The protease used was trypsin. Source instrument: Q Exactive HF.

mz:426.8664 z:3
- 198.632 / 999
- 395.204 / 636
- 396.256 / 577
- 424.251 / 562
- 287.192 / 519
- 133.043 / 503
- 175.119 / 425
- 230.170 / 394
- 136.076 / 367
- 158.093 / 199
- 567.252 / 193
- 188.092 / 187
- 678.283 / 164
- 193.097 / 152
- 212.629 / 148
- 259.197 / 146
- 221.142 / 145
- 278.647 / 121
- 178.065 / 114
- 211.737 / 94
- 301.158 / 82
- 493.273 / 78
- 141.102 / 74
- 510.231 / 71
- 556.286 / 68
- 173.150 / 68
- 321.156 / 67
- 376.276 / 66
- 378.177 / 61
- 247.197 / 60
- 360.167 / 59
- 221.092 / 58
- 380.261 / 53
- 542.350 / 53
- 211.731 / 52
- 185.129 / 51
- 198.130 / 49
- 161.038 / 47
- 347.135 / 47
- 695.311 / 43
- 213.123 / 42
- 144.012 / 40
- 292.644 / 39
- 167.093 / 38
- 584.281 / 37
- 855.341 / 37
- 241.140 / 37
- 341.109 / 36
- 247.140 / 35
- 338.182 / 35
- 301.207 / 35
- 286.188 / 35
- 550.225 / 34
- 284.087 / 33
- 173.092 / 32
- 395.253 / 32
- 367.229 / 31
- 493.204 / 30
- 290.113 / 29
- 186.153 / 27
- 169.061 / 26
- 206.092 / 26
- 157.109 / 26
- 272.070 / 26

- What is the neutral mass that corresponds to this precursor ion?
  Using (m/z − 1.00728) × 3, the mass is 1277.577 Da.

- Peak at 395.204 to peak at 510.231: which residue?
  With a residue mass of 115.027, aspartate (D) matches the gap of 115.027.

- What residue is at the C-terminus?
  It is arginine (R).

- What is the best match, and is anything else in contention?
  [TMT6plex]-GHC[Carbamidomethyl]QGDGYR 99%

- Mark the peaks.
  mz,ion
133.043,immonium C(cam)
136.076,immonium Y
157.109,y1-H2O
158.093,y1-NH3
175.119,y1
193.097,GY-CO internal
212.629,b2++
221.092,GY internal
230.170,cleaved tag
259.197,a1
287.192,b1
292.644,b3++
321.156,y2-NH3
338.182,y2
378.177,y3-NH3
395.204,y3
396.256,a2
424.251,b2
493.204,y4-NH3
510.231,y4
550.225,y5-NH3
556.286,a3
567.252,y5
584.281,b3
678.283,y6-NH3
695.311,y6
855.341,y7

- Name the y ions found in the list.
  y1, y2, y3, y4, y5, y6 and y7.

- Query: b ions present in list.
  b1, b2 and b3.

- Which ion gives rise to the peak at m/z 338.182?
  The signal at m/z 338.182 corresponds to y2, namely the last 2 residues (YR), charge 1+.

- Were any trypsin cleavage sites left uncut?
  No site was missed.